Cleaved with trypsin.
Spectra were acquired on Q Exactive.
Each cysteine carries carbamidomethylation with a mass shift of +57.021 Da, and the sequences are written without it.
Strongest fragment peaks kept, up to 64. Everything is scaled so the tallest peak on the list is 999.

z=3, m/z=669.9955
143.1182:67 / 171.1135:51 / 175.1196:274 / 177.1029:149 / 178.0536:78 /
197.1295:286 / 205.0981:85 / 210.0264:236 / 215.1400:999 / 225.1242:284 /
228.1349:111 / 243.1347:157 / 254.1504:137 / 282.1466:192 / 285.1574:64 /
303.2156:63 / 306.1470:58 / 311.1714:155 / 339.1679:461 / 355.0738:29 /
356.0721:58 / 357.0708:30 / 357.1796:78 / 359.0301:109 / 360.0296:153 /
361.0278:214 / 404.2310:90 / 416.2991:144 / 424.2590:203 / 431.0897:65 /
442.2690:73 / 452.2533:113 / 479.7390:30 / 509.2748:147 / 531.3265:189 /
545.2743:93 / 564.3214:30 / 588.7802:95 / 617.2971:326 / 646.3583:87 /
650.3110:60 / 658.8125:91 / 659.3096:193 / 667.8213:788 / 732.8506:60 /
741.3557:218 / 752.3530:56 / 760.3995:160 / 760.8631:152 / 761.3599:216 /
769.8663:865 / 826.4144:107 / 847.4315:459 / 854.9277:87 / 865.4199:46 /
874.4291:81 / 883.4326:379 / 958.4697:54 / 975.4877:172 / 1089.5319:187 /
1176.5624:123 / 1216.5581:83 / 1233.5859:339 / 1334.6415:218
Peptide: ELGGLGFTGSNQSNDDLKR [near certain]
PTMs: none; Elemental formula: C83H134N26O32; Explained intensity: 81%; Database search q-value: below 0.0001; Measured neutral mass: 2006.965 Da; Residues the ladder does not order: E1-L2
What each peak is:
143.12 internal-LG-CO
171.11 internal-LG
175.12 y1
177.10 internal-GF-CO
205.10 internal-GF
215.14 a2
225.12 b2-H2O
228.13 internal-LGG
243.13 b2
282.15 b3-H2O
285.16 internal-GGLG
303.22 y2
306.15 internal-GFT
339.17 b4-H2O
357.18 b4
416.30 y3
452.25 b5-H2O
479.74 y8-NH3²⁺
509.27 b6-H2O
531.33 y4
545.27 y9²⁺
588.78 y10²⁺
617.30 y11²⁺
646.36 y5
658.81 y12-H2O²⁺
659.31 y12-NH3²⁺
667.82 y12²⁺
741.36 y13²⁺
760.40 y6
760.86 y14-H2O²⁺
761.36 y14-NH3²⁺
769.87 y14²⁺
826.41 y15²⁺
847.43 y7
854.93 y16²⁺
874.43 y17-H2O²⁺
883.43 y17²⁺
958.47 y8-NH3
975.49 y8
1089.53 y9
1176.56 y10
1216.56 y11-NH3
1233.59 y11
1334.64 y12